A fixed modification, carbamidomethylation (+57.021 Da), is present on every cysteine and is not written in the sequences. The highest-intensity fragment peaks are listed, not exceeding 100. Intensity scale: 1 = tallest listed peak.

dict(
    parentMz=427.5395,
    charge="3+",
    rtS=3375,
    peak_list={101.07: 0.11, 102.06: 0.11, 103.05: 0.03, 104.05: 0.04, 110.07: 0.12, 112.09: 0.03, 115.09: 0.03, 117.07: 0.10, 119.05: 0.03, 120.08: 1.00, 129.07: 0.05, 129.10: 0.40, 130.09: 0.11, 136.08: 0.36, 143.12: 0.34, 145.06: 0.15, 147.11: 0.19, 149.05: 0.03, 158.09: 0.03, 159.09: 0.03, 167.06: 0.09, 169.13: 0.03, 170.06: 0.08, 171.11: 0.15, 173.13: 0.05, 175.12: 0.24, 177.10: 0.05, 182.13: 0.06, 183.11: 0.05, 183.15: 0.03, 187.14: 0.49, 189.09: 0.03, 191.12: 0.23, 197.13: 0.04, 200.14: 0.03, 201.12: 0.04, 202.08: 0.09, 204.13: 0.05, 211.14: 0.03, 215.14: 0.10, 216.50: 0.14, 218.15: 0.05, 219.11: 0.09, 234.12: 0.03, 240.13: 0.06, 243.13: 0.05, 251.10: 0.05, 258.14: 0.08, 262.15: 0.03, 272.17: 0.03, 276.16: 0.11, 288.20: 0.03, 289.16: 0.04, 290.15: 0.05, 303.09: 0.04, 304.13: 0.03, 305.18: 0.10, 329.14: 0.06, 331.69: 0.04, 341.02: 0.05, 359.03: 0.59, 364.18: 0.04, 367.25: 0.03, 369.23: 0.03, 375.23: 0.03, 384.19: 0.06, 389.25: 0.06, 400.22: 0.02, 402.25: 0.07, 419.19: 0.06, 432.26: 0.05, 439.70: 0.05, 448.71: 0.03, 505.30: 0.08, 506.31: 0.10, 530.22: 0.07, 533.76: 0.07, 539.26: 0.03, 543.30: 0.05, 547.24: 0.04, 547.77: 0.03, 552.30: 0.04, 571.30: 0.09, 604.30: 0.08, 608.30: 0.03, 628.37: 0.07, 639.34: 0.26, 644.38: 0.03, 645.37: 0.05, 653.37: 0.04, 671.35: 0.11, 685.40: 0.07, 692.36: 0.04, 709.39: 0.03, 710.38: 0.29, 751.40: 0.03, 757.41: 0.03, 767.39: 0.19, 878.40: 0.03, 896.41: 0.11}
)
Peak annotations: 136.08 [imm(Y)], 175.12 [y1], 102.06 [imm(E)], 101.07 [imm(Q)], 571.30 [b4], 530.22 [y4-NH3], 419.19 [y3], 290.15 [y2], 547.24 [y4], 112.09 [imm(R-NH3)], 158.09 [y1-NH3], 159.09 [imm(W)], 539.26 [y8-NH3²⁺], 547.77 [y8²⁺]
Candidate sequences: {"WRVEYQEDR": 0.90}
Modified residues: none | Precursor mass error: +1.7 ppm | Explained intensity: 13% | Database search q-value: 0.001 | Organism: Homo sapiens
Another precursor seems to contribute: SGGFSITGK (2+), giving 145.06 [b2], 147.11 [y1], 202.08 [b3], 204.13 [y2], 305.18 [y3], 505.30 [y5], 709.39 [y7]

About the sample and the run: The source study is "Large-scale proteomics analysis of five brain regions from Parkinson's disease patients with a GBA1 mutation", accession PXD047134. The sample under study is from Homo sapiens. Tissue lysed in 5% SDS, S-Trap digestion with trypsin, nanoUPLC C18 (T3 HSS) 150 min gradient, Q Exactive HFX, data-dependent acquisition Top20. Conditions of this sample: material: brain tissue; clinical group: idiopathic Parkinson's disease. Digested with trypsin. Precursors were fragmented using HCD.